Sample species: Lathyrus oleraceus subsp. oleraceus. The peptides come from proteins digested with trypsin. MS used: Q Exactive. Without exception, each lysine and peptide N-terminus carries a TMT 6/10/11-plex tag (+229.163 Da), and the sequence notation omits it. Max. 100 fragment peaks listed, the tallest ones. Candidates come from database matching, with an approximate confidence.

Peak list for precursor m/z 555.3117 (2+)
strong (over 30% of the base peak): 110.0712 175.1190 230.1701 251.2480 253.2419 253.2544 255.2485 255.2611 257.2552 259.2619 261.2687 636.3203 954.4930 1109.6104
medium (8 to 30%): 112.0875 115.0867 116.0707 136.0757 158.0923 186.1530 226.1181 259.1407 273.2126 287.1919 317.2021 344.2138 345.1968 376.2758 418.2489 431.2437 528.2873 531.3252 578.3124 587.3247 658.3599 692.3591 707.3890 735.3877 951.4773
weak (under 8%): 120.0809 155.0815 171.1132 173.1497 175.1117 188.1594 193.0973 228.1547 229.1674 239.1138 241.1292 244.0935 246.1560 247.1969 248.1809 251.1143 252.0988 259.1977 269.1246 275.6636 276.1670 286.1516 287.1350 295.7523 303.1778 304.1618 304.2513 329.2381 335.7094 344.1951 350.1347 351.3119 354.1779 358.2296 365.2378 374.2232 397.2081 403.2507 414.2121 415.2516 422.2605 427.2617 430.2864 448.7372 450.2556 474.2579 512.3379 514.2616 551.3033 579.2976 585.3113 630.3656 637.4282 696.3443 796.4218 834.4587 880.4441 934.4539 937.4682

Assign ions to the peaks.
y1 +R = 175.12, y2 +T = 276.17, y5 +GVV = 531.33, b1 +G = 287.19, b2 +Y = 450.26, b3 +E = 579.30, b4 +G = 636.32, b5 +V = 735.39, b6 +V = 834.46, y1-NH3 = 158.09, y2-NH3 = 259.14, a1 = 259.20, a2 = 422.26, a3 = 551.30, a5 = 707.39, p = 1109.61, imm. R-NH3 = 112.09, imm. Y = 136.08, intact tag = 230.17

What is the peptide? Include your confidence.
GYEGVVTR - 99%